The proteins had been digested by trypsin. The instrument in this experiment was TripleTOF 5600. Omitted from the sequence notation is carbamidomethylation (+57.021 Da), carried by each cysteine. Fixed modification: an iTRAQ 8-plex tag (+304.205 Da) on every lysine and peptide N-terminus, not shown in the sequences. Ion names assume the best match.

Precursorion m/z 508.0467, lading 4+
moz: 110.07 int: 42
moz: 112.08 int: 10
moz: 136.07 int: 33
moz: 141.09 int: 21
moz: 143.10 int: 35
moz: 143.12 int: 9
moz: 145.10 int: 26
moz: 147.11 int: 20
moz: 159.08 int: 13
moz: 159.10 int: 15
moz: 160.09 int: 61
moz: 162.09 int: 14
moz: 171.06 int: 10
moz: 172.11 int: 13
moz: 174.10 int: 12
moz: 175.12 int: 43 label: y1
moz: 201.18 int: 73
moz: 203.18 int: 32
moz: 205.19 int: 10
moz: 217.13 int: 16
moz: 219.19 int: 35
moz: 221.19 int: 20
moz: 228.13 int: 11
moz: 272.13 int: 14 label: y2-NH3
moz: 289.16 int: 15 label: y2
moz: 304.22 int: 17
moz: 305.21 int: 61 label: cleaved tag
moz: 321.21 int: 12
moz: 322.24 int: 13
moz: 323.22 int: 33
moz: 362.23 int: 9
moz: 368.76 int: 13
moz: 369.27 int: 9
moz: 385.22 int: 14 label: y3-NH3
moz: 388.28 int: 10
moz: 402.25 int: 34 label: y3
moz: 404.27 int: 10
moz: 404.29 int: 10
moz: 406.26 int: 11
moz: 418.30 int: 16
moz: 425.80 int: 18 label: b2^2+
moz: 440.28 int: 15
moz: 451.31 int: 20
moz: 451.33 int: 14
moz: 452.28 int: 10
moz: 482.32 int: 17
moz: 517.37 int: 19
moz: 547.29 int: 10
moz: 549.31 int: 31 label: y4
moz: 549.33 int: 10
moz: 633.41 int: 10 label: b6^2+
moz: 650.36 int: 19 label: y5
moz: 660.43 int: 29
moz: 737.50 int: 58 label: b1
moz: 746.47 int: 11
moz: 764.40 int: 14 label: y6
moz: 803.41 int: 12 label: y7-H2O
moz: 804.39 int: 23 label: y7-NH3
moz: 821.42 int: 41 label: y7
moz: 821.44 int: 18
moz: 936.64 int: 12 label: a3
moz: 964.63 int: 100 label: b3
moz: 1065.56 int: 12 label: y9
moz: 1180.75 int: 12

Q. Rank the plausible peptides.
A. KLNPFGNTFLNR (0.99)